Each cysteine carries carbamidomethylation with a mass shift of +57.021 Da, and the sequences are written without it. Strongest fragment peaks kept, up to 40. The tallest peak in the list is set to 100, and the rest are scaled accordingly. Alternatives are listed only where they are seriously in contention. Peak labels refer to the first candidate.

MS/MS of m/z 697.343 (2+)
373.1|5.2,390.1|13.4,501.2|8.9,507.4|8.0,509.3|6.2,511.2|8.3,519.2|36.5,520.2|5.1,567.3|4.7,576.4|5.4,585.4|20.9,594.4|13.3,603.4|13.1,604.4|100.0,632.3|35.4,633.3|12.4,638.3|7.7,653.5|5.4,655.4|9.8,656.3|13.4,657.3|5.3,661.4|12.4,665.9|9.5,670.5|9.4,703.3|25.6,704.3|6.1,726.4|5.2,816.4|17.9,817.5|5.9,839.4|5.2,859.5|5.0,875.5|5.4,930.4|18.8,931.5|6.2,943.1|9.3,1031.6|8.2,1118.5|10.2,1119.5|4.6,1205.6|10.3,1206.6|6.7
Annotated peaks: 373.1 y3-NH3 | 390.1 y3 | 501.2 y4-H2O | 507.4 y9-H2O++ | 519.2 y4 | 520.2 y4 isotope | 594.4 y11-H2O++ | 603.4 y11++ | 632.3 y5 | 633.3 y5 isotope | 703.3 y6 | 704.3 y6 isotope | 816.4 y7 | 817.5 y7 isotope | 875.5 b9 | 930.4 y8 | 931.5 y8 isotope | 1031.6 y9 | 1118.5 y10 or b11 | 1205.6 y11 | 1206.6 y11 isotope
Potential peptides:
1. STSSTNLALENEK [99%]
Elemental formula: C56H96N16O25; Intensity explained: 52%; Cleavages seen: 8 of 12; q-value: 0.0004; From protein: Uncharacterized protein (mhp275, Q601C7); Location: 76-88; Precursor neutral mass: 1392.671 Da; Order not shown by the fragments: S1-T2, N11-K13

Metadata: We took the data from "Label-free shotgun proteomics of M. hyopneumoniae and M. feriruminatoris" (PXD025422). Species listed for the study: Mesomycoplasma hyopneumoniae 232 and Mycoplasma feriruminatoris. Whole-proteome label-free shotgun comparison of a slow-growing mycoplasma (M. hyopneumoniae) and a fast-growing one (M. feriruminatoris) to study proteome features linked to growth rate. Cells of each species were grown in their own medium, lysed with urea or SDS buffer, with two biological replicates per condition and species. Recorded for this sample: strain: 232; material: cells; medium: Hayflick medium without glucose with 0.5% sodium pyruvate; time: 48 h growth. The proteins were cleaved with trypsin. Peptides were fragmented with CID and the spectra were recorded on LTQ Orbitrap Velos. Fragment m/z values are accurate only to about 0.5.